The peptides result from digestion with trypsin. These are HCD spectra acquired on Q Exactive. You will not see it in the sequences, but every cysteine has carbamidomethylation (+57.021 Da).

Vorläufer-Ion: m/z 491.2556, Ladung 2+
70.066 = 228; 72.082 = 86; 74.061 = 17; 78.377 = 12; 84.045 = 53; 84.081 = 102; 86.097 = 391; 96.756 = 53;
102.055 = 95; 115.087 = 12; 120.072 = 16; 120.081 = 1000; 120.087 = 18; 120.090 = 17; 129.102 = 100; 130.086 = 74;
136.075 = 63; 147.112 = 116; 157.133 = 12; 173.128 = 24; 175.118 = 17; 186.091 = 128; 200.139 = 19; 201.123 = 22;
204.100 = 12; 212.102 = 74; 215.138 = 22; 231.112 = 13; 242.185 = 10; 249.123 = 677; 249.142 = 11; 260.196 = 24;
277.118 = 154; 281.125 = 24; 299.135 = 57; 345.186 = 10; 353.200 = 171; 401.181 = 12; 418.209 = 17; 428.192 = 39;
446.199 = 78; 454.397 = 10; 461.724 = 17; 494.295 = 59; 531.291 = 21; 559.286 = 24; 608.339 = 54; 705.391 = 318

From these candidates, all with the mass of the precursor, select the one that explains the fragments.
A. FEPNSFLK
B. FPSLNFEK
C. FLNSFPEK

It is A, FEPNSFLK.

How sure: 99%
Ion assignments: 70.066 immonium P | 84.045 immonium E-H2O | 84.081 immonium K-NH3 | 86.097 immonium L/I | 102.055 immonium E | 120.081 immonium F | 129.102 y1-H2O | 130.086 y1-NH3 | 147.112 y1 | 212.102 PN internal | 242.185 y2-H2O | 249.123 a2 | 260.196 y2 | 277.118 b2 | 281.125 PNS-H2O internal | 299.135 PNS internal | 353.200 y6++ | 446.199 PNSF internal | 494.295 y4 | 559.286 PNSFL internal | 608.339 y5 | 705.391 y6